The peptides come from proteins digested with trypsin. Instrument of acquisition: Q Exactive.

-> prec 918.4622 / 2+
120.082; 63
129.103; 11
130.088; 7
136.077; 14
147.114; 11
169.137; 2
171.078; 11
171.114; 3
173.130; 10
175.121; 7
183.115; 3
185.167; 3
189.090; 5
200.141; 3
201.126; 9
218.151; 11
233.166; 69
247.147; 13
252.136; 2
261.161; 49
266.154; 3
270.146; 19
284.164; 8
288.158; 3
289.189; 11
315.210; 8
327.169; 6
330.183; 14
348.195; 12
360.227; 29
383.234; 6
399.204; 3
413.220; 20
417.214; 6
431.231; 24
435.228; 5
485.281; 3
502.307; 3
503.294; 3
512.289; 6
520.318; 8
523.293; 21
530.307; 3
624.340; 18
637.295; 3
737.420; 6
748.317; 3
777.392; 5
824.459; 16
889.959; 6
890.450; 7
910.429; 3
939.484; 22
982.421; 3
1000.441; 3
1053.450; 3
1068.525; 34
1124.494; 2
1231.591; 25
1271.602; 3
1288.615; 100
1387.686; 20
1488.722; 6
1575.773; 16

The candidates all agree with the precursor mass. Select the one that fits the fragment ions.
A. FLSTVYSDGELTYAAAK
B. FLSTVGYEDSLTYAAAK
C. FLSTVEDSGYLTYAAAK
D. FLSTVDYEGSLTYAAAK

The answer is B. Counting the matched b and y ions gives 13 for A, 17 for B, 13 for C and 14 for D.

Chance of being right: 99%
Ion assignments: 147.114 = y1; 218.151 = y2; 289.189 = y3; 360.227 = y4; 523.293 = y5; 624.340 = y6; 737.420 = y7; 824.459 = y8; 939.484 = y9; 1068.525 = y10; 1231.591 = y11; 1288.615 = y12; 1387.686 = y13; 1488.722 = y14; 1575.773 = y15; 261.161 = b2; 348.195 = b3; 129.103 = y1-H2O; 130.088 = y1-NH3; 200.141 = y2-H2O; 201.126 = y2-NH3; 1271.602 = y12-NH3; 330.183 = b3-H2O; 431.231 = b4-H2O; 530.307 = b5-H2O; 233.166 = a2; 171.078 = int(ST-H2O); 189.090 = int(ST); 270.146 = int(STV-H2O); 288.158 = int(STV); 120.082 = F immonium; 136.077 = Y immonium